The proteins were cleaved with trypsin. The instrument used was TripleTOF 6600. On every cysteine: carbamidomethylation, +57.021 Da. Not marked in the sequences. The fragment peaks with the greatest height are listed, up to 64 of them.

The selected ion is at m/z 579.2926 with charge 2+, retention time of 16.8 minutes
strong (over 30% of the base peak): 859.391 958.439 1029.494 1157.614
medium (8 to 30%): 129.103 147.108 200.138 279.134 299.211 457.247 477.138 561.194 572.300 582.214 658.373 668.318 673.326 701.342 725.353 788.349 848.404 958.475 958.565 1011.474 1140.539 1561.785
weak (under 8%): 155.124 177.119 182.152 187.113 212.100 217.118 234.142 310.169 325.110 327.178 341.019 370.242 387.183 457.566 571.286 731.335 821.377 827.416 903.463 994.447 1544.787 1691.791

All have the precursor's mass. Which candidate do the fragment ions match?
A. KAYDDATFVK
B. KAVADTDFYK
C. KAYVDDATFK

Which one? B, KAVADTDFYK.

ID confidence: almost certain
What each peak is: 147.108 = y1 | 310.169 = y2 | 457.247 = y3 | 673.326 = y5 | 788.349 = y6 | 859.391 = y7 | 958.439 = y8 | 1029.494 = y9 | 200.138 = b2 | 299.211 = b3 | 370.242 = b4 | 701.342 = b7 | 848.404 = b8 | 1011.474 = b9 | 129.103 = y1-H2O | 234.142 = b5-H2O++ | 994.447 = b9-NH3 | 387.183 = internal VADT